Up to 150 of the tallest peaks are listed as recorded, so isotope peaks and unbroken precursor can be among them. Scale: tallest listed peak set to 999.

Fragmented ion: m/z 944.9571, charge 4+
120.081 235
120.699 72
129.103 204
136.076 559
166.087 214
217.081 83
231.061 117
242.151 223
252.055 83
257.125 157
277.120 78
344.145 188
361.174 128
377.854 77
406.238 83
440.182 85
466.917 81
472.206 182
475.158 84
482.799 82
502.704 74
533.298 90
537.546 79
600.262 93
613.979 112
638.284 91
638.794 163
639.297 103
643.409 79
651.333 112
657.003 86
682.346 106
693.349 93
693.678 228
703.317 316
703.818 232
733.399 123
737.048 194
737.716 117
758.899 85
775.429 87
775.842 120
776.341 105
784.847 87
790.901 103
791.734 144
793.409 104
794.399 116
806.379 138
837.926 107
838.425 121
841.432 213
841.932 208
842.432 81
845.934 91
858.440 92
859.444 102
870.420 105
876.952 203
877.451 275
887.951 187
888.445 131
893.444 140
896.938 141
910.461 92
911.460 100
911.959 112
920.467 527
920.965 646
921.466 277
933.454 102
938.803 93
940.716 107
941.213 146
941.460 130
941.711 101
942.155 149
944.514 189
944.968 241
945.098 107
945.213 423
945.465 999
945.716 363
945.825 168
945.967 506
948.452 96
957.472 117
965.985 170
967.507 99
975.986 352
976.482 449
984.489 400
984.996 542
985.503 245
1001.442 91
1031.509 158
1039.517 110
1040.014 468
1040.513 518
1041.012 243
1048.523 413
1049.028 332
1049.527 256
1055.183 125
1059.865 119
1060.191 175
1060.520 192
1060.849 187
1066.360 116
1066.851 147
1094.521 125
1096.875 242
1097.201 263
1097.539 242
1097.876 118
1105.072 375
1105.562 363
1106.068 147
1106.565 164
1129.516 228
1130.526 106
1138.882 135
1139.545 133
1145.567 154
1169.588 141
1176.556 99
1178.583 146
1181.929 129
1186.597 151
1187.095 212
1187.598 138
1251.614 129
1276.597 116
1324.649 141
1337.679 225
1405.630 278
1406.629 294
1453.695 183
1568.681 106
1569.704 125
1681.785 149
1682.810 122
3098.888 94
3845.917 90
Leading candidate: DDLQQSGKEQFEYLQQSATDKASDLQRSSKQAF (0.99)
Modifications: none; Share of listed intensity explained: 54%; Bond coverage: 18 of 32; Source protein: Ankyrin-1-like isoform X1 (LOC113497879, A0A7E5VYS0); Location: 2368-2400; Observed mass: 3775.799 Da; Stretches of unproven order: S6-E9, A22-A32
What each peak is:
120.08: imm(F)
136.08: imm(Y)
166.09: y1
217.08: int TD
231.06: b2
242.15: int LQ
257.13: int QQ
277.12: int FE
344.15: b3
440.18: int FEY
472.21: b4
600.26: b5
613.98: y17+++
638.79: b11++
639.30: b11++ isotope
703.32: b12++
703.82: b12++ isotope
733.40: y13++
737.05: y20+++
775.84: b13-H2O++
776.34: b13-H2O++ isotope
784.85: b13++
790.90: y14++
841.43: y15++
841.93: y15++ isotope
842.43: y15++ 2nd isotope
876.95: y16++
877.45: y16++ isotope
911.46: y17-H2O++
911.96: y17-H2O++ isotope
920.47: y17++
920.97: y17++ isotope
921.47: y17++ 2nd isotope
940.72: parent-NH3++++
975.99: y18-NH3++
976.48: y18-NH3++ isotope
984.49: y18++
985.00: y18++ isotope
985.50: y18++ 2nd isotope
1001.44: b9
1039.52: y19-H2O++
1040.01: y19-NH3++
1040.51: y19-NH3++ isotope
1041.01: y19-NH3++ 2nd isotope
1048.52: y19++
1049.03: y19++ isotope
1049.53: y19++ 2nd isotope
1059.87: y28+++
1060.19: y28+++ isotope
1060.52: y28+++ 2nd isotope
1060.85: y28+++ 3rd isotope
1105.07: y20++
1129.52: b10
1130.53: b10 isotope
1186.60: y21++
1187.10: y21++ isotope
1187.60: y21++ 2nd isotope
1276.60: b11
1324.65: y23++
1337.68: y12
1405.63: b12
1406.63: b12 isotope
1568.68: b13
1681.79: b14

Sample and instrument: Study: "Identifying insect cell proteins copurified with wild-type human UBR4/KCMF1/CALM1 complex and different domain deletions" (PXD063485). This sample is of Trichoplusia ni origin. Recorded for this sample: strain: High Five cells; material: purified recombinant human UBR4/KCMF1/CALM1 complex with copurified insect proteins; extract: HisTrap affinity and size-exclusion purification. Peptides were generated by digestion with Asp-N. MS/MS on Orbitrap Exploris 480, fragmentation by HCD.